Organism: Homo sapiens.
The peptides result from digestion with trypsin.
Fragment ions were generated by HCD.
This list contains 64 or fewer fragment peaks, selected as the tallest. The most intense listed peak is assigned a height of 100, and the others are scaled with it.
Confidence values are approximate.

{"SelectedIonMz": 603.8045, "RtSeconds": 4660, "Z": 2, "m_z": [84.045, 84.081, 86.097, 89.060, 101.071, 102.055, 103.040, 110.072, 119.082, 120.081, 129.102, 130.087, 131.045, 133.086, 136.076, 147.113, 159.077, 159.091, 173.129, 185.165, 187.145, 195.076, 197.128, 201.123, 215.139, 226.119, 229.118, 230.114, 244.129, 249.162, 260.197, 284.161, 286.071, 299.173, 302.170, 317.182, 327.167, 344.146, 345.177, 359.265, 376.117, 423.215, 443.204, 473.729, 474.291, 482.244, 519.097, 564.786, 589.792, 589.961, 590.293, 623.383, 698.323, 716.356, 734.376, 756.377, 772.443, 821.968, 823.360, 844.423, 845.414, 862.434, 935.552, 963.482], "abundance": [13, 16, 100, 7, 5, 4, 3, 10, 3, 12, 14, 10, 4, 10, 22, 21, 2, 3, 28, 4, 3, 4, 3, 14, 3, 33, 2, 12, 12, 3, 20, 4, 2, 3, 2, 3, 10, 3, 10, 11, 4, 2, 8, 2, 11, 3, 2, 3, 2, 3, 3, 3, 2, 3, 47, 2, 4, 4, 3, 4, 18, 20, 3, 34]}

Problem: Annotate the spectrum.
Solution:
147.113 y(1)+ +K
260.197 y(2)+ +L
359.265 y(3)+ +V
474.291 y(4)+ +D
302.170 y(5)++ +E
734.376 y(6)+ +M
862.434 y(7)+ +Q
963.482 y(8)+ +T
482.244 y(8)++
131.045 b(1)+ +[Carbamyl]-S
244.129 b(2)+ +L
345.177 b(3)+ +T
129.102 y(1)-H2O+
130.087 y(1)-NH3+
844.423 y(7)-H2O+
845.414 y(7)-NH3+
473.729 y(8)-NH3++
226.119 b(2)-H2O+
327.167 b(3)-H2O+
317.182 a(3)+
187.145 internal-LT-CO
197.128 internal-LT-H2O
215.139 internal-LT
230.114 internal-TQ
344.146 internal-EDV
376.117 internal-MED
84.045 imm E-H2O
84.081 imm K-NH3
86.097 imm L/I
101.071 imm Q
102.055 imm E

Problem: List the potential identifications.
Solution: [Carbamyl]-SLTQMEDVLK
Match confidence: secure
Competing matches: none

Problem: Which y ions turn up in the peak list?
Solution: y1, y2, y3, y4, y5, y6, y7 and y8.

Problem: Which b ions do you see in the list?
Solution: b1, b2 and b3.

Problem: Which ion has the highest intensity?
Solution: The peak at m/z 86.097 is imm L/I: the immonium ion of leucine or isoleucine.